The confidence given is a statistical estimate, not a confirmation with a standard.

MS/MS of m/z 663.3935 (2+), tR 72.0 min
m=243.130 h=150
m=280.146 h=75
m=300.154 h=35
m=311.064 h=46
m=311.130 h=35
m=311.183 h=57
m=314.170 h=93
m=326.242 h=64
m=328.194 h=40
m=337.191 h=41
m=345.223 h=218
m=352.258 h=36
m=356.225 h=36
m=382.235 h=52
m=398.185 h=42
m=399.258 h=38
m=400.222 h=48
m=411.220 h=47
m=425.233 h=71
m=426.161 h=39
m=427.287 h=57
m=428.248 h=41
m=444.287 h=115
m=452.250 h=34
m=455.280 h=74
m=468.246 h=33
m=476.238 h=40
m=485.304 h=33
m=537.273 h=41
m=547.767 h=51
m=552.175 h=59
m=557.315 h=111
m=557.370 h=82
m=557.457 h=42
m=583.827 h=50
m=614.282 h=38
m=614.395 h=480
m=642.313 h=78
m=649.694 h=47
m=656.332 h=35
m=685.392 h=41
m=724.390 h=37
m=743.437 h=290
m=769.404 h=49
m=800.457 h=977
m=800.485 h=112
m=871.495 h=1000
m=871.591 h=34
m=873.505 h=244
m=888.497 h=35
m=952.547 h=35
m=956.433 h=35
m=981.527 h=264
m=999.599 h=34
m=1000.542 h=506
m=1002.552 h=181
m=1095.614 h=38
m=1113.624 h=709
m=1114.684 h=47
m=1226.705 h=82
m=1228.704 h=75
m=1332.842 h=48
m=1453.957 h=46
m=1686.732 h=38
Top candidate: VLLEAGEGLVGLR (confidence 0.99)
Mods: none
Chemical formula: C59H104N16O18
Mass error: +0.8 ppm
Backbone bonds with an ion: 10 of 12
Stretches of unproven order: G11-R13
Marked peaks:
m=243.130 h=150 <internal LE>
m=280.146 h=75 <?>
m=300.154 h=35 <internal EGL>
m=311.064 h=46 <?>
m=311.130 h=35 <?>
m=311.183 h=57 <?>
m=314.170 h=93 <internal LEA>
m=326.242 h=64 <b3+>
m=328.194 h=40 <y3-NH3+>
m=337.191 h=41 <?>
m=345.223 h=218 <y3+>
m=352.258 h=36 <?>
m=356.225 h=36 <?>
m=382.235 h=52 <?>
m=398.185 h=42 <?>
m=399.258 h=38 <?>
m=400.222 h=48 <?>
m=411.220 h=47 <?>
m=425.233 h=71 <?>
m=426.161 h=39 <?>
m=427.287 h=57 <a4+>
m=428.248 h=41 <?>
m=444.287 h=115 <y4+>
m=452.250 h=34 <?>
m=455.280 h=74 <b4+>
m=468.246 h=33 <?>
m=476.238 h=40 <?>
m=485.304 h=33 <?>
m=537.273 h=41 <?>
m=547.767 h=51 <?>
m=552.175 h=59 <?>
m=557.315 h=111 <y11++>
m=557.370 h=82 <y5+>
m=557.457 h=42 <?>
m=583.827 h=50 <?>
m=614.282 h=38 <?>
m=614.395 h=480 <y6+>
m=642.313 h=78 <?>
m=649.694 h=47 <?>
m=656.332 h=35 <?>
m=685.392 h=41 <?>
m=724.390 h=37 <?>
m=743.437 h=290 <y7+>
m=769.404 h=49 <b8+>
m=800.457 h=977 <y8+>
m=800.485 h=112 <?>
m=871.495 h=1000 <y9+>
m=871.591 h=34 <?>
m=873.505 h=244 <?>
m=888.497 h=35 <?>
m=952.547 h=35 <?>
m=956.433 h=35 <?>
m=981.527 h=264 <?>
m=999.599 h=34 <?>
m=1000.542 h=506 <y10+>
m=1002.552 h=181 <?>
m=1095.614 h=38 <y11-H2O+>
m=1113.624 h=709 <y11+>
m=1114.684 h=47 <?>
m=1226.705 h=82 <y12+>
m=1228.704 h=75 <?>
m=1332.842 h=48 <?>
m=1453.957 h=46 <?>
m=1686.732 h=38 <?>

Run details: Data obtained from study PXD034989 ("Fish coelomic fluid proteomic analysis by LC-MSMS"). The digestion used trypsin. The mass spectrometer used for acquisition was timsTOF Pro.